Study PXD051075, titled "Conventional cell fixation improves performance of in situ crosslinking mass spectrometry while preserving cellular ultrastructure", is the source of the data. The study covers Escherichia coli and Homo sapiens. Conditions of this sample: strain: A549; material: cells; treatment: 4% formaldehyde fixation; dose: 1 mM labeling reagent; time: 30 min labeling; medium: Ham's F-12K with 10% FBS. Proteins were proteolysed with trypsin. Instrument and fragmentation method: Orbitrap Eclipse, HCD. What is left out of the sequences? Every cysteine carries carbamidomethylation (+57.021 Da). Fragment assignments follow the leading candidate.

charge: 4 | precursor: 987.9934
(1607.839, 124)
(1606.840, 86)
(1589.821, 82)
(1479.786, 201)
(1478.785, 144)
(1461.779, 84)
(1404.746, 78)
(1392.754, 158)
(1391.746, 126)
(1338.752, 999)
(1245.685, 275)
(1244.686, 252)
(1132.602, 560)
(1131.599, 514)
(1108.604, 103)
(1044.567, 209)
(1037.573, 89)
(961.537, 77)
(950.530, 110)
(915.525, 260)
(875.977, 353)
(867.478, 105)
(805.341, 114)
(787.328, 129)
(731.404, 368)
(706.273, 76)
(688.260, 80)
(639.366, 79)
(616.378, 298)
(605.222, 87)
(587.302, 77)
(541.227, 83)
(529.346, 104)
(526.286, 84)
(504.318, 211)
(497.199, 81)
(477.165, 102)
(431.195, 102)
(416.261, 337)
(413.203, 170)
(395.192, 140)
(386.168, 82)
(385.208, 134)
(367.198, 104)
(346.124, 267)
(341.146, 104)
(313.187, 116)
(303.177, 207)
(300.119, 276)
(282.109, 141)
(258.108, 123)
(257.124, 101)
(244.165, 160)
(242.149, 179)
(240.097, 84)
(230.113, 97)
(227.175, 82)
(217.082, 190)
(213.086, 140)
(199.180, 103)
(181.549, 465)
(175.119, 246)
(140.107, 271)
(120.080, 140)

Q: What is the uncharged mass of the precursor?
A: Result 3947.944 Da; calc: (m/z − 1.00728) × 4.

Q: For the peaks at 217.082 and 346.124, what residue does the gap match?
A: It works out to 129.042, which fits glutamate (E) (residue mass 129.043).

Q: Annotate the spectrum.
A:
175.119: y1 +R
303.177: y2 +Q
416.261: y3 +L
529.346: y4 +L
616.378: y5 +S
731.404: y6 +D
915.525: y7 +K[+56.0262]
1044.567: y8 +E
1131.599: y9 +S
1244.686: y10 +L
1391.746: y11 +F
1478.785: y12 +S
1606.840: y13 +Q
217.082: b2 +SE
346.124: b3 +E
477.165: b4 +M
605.222: b5 +Q
706.273: b6 +T
805.341: b7 +V
1589.821: y13-NH3
688.260: b6-H2O
787.328: b7-H2O
313.187: int(QAL)
386.168: int(QQE)
120.080: imm. F
1132.602: y9 M+1
1245.685: y10 M+1
1392.754: y11 M+1
1479.786: y12 M+1
1607.839: y13 M+1

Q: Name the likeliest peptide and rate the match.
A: {"SEEMQTVQQEQLLQETQALQQSFLSEK[+56.0262]DSLLQR": "very likely, 90%"}